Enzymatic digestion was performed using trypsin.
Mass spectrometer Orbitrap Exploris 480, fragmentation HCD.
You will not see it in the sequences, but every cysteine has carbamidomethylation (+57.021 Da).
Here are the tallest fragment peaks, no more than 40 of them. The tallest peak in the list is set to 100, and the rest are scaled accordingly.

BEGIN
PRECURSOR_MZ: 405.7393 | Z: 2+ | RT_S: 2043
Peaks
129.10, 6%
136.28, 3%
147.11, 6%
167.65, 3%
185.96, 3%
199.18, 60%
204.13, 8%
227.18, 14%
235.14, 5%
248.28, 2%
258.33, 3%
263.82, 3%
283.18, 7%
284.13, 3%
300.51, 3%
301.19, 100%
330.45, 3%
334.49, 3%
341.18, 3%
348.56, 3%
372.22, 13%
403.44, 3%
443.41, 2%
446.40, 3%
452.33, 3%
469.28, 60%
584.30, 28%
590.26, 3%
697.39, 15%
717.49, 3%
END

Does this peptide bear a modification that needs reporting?
No, none to report.

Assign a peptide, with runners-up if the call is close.
ILDPAPGK
Probability: 99%
Also possible: none

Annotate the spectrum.
- 147.11: y1
- 204.13: y2
- 301.19: y3
- 372.22: y4
- 469.28: y5
- 235.14: y5²⁺
- 584.30: y6
- 697.39: y7
- 227.18: b2
- 129.10: y1-H2O
- 283.18: y3-H2O
- 199.18: a2
- 284.13: internal DPA

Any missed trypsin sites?
None present.

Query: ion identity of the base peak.
m/z 301.19 corresponds to y3, i.e. the last 3 residues (PGK), charge 1+.

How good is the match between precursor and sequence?
The theoretical value, m/z 405.7396, yields a relative error of -0.8 ppm.